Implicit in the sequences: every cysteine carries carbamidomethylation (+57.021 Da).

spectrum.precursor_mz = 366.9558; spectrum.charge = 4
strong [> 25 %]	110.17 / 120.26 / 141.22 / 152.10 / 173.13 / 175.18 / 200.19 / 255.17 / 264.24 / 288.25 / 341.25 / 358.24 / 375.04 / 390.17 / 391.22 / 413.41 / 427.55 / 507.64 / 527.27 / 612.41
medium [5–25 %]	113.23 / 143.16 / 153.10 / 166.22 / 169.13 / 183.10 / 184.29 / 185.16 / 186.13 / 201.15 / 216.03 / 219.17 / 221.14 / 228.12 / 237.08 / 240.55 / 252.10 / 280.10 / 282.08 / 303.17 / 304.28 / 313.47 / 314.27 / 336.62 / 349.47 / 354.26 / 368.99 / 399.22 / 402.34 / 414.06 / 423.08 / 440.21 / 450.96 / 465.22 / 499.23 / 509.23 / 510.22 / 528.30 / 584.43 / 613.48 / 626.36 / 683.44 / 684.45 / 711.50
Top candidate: NLDRLGGLVHSQR
Assignment confidence: 99%
Alternatives: none close
Molecular formula: C61H105N23O19 | Theoretical neutral mass: 1463.7957 Da | Error: -1.1 ppm | Matched intensity: 45% | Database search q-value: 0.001 | Observed mass: 1463.794 Da | Stretches of unproven order: N1-L2, G6-L8
Ions assigned: 175.18 y1 | 303.17 y2 | 152.10 y2(2+) | 390.17 y3 | 527.27 y4 | 264.24 y4(2+) | 626.36 y5 | 427.55 y8(2+) | 375.04 y10(3+) | 413.41 y11(3+) | 228.12 b2 | 499.23 b4 | 612.41 b5 | 200.19 a2 | 110.17 immonium H | 391.22 y3 iso1 | 528.30 y4 iso1 | 613.48 b5 iso1

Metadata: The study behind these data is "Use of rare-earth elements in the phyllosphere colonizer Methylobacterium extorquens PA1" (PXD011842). The sample originates from Methylorubrum extorquens PA1. Conditions of this sample: strain: PA1; material: bacterial cells. Digestion enzyme: trypsin. Setup: Orbitrap Fusion, HCD. Fragment masses are of low resolution, good to about 0.5 m/z.